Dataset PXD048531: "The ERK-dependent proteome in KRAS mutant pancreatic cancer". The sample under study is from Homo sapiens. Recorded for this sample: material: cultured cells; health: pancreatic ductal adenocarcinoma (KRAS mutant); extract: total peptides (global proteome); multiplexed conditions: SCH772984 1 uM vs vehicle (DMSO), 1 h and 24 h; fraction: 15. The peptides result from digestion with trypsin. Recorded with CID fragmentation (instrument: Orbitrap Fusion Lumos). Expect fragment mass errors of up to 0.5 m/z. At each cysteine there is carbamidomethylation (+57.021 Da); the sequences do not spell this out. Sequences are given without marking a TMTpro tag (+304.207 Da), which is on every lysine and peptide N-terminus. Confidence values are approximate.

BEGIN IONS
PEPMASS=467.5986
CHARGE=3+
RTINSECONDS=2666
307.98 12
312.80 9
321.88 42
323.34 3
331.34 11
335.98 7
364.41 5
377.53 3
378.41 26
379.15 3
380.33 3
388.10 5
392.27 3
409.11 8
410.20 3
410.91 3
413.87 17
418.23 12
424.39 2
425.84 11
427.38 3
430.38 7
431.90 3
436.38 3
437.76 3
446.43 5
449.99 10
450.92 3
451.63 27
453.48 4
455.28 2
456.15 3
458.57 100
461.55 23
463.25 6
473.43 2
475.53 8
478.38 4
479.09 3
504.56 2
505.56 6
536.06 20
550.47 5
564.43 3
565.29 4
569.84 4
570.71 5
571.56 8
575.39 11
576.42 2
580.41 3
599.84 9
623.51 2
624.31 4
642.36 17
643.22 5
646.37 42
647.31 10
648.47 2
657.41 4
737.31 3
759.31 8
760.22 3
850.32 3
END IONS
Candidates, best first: {"LSHIAEDVGR": "near certain"}
Modifications: only the fixed ones
Chemical formula: C54[13C]7H102N16[15N]2O19
Theoretical neutral mass: 1399.7744 Da
Error: -0.3 ppm
Share of listed intensity explained: 37%
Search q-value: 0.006
Protein's organism: Homo sapiens
Measured neutral mass: 1399.774 Da
Annotated peaks:
646.37  y6
321.88  b3++
378.41  b4++
536.06  b7++
642.36  b3
413.87  b5++
418.23  b1
331.34  y3
575.39  y5
647.31  y6 iso1
446.43  y4
643.22  b3 iso1
576.42  y5 iso1